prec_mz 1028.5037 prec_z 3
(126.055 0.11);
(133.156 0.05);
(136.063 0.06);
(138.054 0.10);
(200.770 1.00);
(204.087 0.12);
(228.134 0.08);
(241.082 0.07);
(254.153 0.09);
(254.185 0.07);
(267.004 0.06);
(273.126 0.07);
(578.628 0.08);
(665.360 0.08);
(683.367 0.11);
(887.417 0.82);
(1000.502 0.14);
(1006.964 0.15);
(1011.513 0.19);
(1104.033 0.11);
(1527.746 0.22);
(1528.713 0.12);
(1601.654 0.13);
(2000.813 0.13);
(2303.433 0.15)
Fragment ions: y8 887.417, y9 1000.502, y14 1527.746, y18 2+ 1006.964, b8 683.367, b8-H2O 665.360
Possible identities:
- TGSAPVGIPPPPPPC(+57.02)MPMADIIPANISDDR | tentative, 60%

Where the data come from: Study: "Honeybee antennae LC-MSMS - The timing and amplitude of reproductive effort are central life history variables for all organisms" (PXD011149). Biological source: Apis mellifera. enzyme=trypsin. Instrument of acquisition: Q Exactive.